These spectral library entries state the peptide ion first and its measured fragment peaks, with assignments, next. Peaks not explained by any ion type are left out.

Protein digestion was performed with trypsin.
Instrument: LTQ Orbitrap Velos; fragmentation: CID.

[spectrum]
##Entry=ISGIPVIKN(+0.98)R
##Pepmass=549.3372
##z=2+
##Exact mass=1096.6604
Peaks
175.119 (6) (y1); 201.123 (3) (b2); 240.134 (14) (b3-18); 258.144 (8) (b3); 343.234 (46) (a4); 364.227 (15) (y6^2); 371.228 (18) (b4); 449.280 (11) (y8^2); 492.796 (12) (y9^2); 727.446 (100) (y6)
897.555 (3) (y8); 923.560 (4) (b9)
Confidence: very high, 98%

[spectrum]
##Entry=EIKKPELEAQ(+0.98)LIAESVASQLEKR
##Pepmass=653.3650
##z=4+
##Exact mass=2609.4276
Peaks
303.214 (33) (y2); 410.753 (12) (b7-18^2); 475.273 (20) (b8-18^2); 509.292 (14) (y9^2); 510.788 (14) (b9-18^2); 573.810 (24) (y10^2); 575.308 (27) (b10-18^2); 609.328 (100) (y11^2); 621.100 (17) (y22^4); 621.355 (41) (y22^4 M+1)
621.601 (22) (y22^4 M+2); 631.856 (35) (b11-18^2); 665.870 (77) (y12^2); 666.370 (89) (y12^2 M+1); 688.398 (23) (b12-18^2); 704.704 (15) (y19^3); 722.411 (64) (y13^2); 778.428 (17) (y14-17^2); 786.932 (45) (y14^2); 822.452 (85) (y15^2)
831.471 (19) (y7); 886.970 (26) (y16^2)
Confidence: very high, 99%